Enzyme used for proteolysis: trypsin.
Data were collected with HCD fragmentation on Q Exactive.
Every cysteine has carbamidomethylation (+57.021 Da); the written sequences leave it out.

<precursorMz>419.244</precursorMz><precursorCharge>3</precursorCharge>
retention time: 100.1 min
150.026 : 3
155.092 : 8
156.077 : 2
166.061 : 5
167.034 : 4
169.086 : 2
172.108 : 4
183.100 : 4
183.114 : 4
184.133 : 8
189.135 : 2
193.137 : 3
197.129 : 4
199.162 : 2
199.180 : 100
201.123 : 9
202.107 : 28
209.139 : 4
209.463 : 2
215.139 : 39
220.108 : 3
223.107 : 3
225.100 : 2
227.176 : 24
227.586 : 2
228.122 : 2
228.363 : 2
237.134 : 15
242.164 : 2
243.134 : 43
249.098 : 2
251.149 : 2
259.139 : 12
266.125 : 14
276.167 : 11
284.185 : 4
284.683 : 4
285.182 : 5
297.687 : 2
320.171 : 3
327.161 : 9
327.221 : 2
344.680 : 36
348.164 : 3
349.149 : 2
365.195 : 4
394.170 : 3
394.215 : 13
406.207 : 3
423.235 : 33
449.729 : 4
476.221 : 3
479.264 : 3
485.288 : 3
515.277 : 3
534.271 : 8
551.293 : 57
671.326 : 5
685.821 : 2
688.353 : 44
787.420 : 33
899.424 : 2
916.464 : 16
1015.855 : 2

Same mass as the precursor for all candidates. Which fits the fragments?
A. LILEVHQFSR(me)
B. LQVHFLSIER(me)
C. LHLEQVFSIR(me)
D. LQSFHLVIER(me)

Answer: A
Matching b and y ions: 11 for A, 1 for B, 2 for C and 1 for D.

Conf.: probable, 90%
Ions assigned: 172.108 [y(1)-NH3] | 189.135 [y(1)] | 199.180 [a(2)] | 209.139 [internal VH-CO] | 215.139 [internal LE-CO] | 227.176 [b(2)] | 237.134 [internal VH] | 243.134 [internal LE] | 259.139 [y(2)-NH3] | 266.125 [internal HQ] | 276.167 [y(2)] | 344.680 [y(5)++] | 365.195 [internal VHQ] | 394.215 [y(6)++] | 406.207 [y(3)-NH3] | 423.235 [y(3)] | 449.729 [y(7)-H2O++] | 479.264 [internal LEVH] | 515.277 [y(8)++] | 534.271 [y(4)-NH3] | 551.293 [y(4)] | 671.326 [y(5)-NH3] | 688.353 [y(5)] | 787.420 [y(6)] | 916.464 [y(7)]